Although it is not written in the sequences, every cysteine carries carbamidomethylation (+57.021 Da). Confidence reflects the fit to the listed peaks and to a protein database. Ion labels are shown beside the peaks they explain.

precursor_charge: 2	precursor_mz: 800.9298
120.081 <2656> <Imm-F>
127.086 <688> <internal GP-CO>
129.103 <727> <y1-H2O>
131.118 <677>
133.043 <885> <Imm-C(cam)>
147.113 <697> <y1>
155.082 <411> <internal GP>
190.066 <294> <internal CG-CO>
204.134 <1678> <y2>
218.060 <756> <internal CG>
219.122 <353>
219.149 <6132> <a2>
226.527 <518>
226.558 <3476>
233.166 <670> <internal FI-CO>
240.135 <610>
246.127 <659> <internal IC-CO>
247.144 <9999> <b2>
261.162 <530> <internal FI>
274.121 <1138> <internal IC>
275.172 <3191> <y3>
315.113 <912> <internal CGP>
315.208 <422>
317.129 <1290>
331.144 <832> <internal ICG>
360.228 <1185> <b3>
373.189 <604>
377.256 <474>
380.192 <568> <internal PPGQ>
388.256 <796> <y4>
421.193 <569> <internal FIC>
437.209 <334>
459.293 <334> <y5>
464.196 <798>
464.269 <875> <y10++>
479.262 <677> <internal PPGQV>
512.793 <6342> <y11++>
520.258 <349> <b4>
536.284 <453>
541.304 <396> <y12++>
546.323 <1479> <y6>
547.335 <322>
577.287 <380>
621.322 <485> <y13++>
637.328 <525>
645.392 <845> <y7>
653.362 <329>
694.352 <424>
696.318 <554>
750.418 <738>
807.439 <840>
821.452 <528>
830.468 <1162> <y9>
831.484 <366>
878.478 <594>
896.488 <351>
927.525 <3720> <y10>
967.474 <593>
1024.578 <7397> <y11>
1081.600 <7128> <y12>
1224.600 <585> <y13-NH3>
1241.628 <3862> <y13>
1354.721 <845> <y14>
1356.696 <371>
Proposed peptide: VFICGPPGQVSAIAGK - near certain
Mods: only the fixed ones
Monoisotopic mass: 1599.8443 Da
Error: +0.5 ppm
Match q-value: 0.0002
Observed mass: 1599.845 Da
Residues the ladder does not order: V1-F2, G8-Q9

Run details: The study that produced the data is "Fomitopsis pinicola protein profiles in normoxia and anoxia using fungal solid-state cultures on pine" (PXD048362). The sample is from Fomitopsis pinicola. The protein sample was treated with trypsin for digestion. The instrument was Orbitrap Exploris 480.